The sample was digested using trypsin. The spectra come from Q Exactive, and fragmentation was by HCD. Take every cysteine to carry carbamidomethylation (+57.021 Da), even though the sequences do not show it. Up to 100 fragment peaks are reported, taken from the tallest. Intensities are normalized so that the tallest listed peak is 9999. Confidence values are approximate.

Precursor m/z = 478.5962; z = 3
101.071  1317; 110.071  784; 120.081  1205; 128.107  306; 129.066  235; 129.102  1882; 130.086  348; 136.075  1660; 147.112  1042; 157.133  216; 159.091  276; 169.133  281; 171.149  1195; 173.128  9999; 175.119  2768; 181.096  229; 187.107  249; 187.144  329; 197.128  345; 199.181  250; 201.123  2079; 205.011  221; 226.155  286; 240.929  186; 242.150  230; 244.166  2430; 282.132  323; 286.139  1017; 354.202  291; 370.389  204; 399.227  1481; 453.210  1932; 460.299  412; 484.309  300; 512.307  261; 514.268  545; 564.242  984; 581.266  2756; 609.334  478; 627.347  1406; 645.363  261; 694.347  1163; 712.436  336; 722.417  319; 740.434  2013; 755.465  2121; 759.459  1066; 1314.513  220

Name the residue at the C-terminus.
Arginine, symbol R.

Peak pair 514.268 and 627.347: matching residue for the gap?
The separation is 113.079, consistent with leucine or isoleucine (L/I) at residue mass 113.084.

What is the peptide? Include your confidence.
EIRDILIQYDR
Probability: 99%

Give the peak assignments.
175.119 → y1+
453.210 → y3+
581.266 → y4+
694.347 → y5+
399.227 → b3+
514.268 → b4+
627.347 → b5+
740.434 → b6+
564.242 → y4-NH3+
282.132 → y4-H2O++
609.334 → b5-H2O+
722.417 → b6-H2O+
712.436 → a6+
101.071 → imm. Q
136.075 → imm. Y

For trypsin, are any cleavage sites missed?
The missed-cleavage count is 1, with no cut after R3.

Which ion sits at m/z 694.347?
Ion: y5+. m/z: 694.347. Corresponds to the last 5 residues (IQYDR), charge 1+.

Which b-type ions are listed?
b3, b4, b5 and b6.

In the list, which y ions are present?
y1, y3, y4 and y5.